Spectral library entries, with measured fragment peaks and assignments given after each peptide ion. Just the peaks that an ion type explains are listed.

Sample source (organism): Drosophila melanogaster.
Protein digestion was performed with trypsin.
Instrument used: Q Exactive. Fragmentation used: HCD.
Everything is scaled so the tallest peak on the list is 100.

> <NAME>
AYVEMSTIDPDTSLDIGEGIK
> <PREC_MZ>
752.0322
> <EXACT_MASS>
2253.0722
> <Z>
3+
mz	RelativeIntensity	annotation
102.055	9	imm(E)
129.102	32	y1-H2O
130.086	14	y1-NH3
136.076	100	imm(Y)
147.113	24	y1
173.128	18	SL-CO internal
185.092	14	DP-CO internal
187.144	11	TI-CO internal
189.087	9	ST internal
201.123	29	SL internal
207.113	42	a2
213.087	30	DP internal
215.138	8	TI internal
229.118	31	VE internal
235.108	42	b2
314.134	8	PDT internal
317.219	15	y3
334.176	15	b3
463.218	16	b4
503.282	27	y5
616.365	29	y6
622.824	9	y12++
731.395	34	y7
844.478	17	y8
931.511	21	y9
1032.563	17	y10
1147.586	9	y11
1244.640	15	y12
END
Reliability: almost certain, 99%

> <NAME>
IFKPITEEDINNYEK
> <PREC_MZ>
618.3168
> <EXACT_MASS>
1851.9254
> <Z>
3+
mz	RelativeIntensity	annotation
102.055	25	imm(E)
120.081	89	imm(F)
129.102	100	y1-H2O
130.086	21	y1-NH3
136.076	32	imm(Y)
147.113	32	y1
183.149	42	PI-CO internal
186.123	17	b3-H2O++
211.144	21	PI internal
229.093	12	NN internal
231.097	10	TE internal
233.165	44	a2
258.144	17	y2-H2O
261.159	10	b2
312.191	12	PIT internal
439.219	14	y3
553.260	15	y4
667.303	43	y5
685.302	14	PITEED internal
780.389	21	y6
895.418	22	y7
1024.459	14	y8
1254.553	15	y10
1464.680	12	y12
END
Reliability: almost certain, 99%

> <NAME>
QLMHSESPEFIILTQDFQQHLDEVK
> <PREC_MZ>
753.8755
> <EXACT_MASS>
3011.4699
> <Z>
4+
mz	RelativeIntensity	annotation
101.071	13	a1
110.072	17	imm(H)
120.081	100	imm(F)
129.102	22	y1-H2O
130.086	12	y1-NH3
147.113	23	y1
199.180	24	II-CO internal
215.139	9	LT internal
227.102	17	PE internal
227.175	17	II internal
230.113	10	TQ internal
246.181	20	y2
345.141	12	TQD internal
374.171	11	PEF internal
490.250	12	y4
511.222	9	b9-H2O++
520.227	13	b9++
593.764	13	b10++
603.338	10	y5
685.324	14	y11-NH3++
740.393	16	y6
744.359	25	y12++
795.343	10	b7-H2O
796.332	16	b7-NH3
800.904	14	y13++
801.404	15	y13++ M+1
813.354	14	b7
857.444	8	y14++
857.944	11	y14++ M+1
1022.426	16	b9-NH3
1039.449	24	b9
1143.579	10	y9
1169.499	11	b10-NH3
1186.519	20	b10
1258.605	13	y10
END
Reliability: almost certain, 99%